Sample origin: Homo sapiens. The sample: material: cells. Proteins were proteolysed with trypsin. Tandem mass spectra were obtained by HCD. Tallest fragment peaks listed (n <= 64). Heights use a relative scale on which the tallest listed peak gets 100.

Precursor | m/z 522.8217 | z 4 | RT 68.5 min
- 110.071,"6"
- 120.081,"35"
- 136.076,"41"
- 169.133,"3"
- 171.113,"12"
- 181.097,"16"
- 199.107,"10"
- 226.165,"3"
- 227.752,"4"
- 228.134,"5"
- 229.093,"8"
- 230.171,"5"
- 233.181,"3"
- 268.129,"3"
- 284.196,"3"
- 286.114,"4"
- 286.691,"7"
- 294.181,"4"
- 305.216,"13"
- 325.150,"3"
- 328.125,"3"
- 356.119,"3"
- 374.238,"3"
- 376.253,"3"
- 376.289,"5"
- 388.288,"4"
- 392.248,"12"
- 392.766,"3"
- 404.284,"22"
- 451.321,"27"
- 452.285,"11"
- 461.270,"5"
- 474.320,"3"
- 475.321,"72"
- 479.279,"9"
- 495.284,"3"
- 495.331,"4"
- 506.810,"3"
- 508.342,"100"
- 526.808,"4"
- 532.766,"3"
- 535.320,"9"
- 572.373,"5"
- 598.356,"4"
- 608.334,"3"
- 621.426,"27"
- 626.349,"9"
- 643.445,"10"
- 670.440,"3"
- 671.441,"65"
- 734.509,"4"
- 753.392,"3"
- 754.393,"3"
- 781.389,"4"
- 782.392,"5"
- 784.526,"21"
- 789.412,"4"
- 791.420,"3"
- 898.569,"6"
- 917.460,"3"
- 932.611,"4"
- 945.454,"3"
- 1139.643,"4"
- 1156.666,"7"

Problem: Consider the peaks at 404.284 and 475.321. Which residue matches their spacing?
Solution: Measured gap 71.037 versus residue mass 71.037: a match to alanine (A).

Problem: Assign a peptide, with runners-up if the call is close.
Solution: [TMTpro]-VAPVINNGSPTILGK[TMTpro] (very high, 99%)

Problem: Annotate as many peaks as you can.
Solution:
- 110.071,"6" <n/a>
- 120.081,"35" <n/a>
- 136.076,"41" <n/a>
- 169.133,"3" <n/a>
- 171.113,"12" <int(LG)>
- 181.097,"16" <int(PT-H2O)>
- 199.107,"10" <int(PT)>
- 226.165,"3" <y1++>
- 227.752,"4" <n/a>
- 228.134,"5" <int(IN)>
- 229.093,"8" <int(NN)>
- 230.171,"5" <n/a>
- 233.181,"3" <n/a>
- 268.129,"3" <n/a>
- 284.196,"3" <int(ILG)>
- 286.114,"4" <int(NNG)>
- 286.691,"7" <n/a>
- 294.181,"4" <n/a>
- 305.216,"13" <whole tag>
- 325.150,"3" <n/a>
- 328.125,"3" <n/a>
- 356.119,"3" <n/a>
- 374.238,"3" <n/a>
- 376.253,"3" <n/a>
- 376.289,"5" <a1>
- 388.288,"4" <n/a>
- 392.248,"12" <n/a>
- 392.766,"3" <n/a>
- 404.284,"22" <b1>
- 451.321,"27" <y1>
- 452.285,"11" <n/a>
- 461.270,"5" <n/a>
- 474.320,"3" <n/a>
- 475.321,"72" <b2>
- 479.279,"9" <n/a>
- 495.284,"3" <n/a>
- 495.331,"4" <n/a>
- 506.810,"3" <n/a>
- 508.342,"100" <y2>
- 526.808,"4" <n/a>
- 532.766,"3" <n/a>
- 535.320,"9" <n/a>
- 572.373,"5" <b3>
- 598.356,"4" <n/a>
- 608.334,"3" <n/a>
- 621.426,"27" <y3>
- 626.349,"9" <n/a>
- 643.445,"10" <a4>
- 670.440,"3" <n/a>
- 671.441,"65" <b4>
- 734.509,"4" <y4>
- 753.392,"3" <n/a>
- 754.393,"3" <n/a>
- 781.389,"4" <n/a>
- 782.392,"5" <n/a>
- 784.526,"21" <b5>
- 789.412,"4" <n/a>
- 791.420,"3" <n/a>
- 898.569,"6" <b6>
- 917.460,"3" <n/a>
- 932.611,"4" <y6>
- 945.454,"3" <n/a>
- 1139.643,"4" <b9-NH3>
- 1156.666,"7" <b9>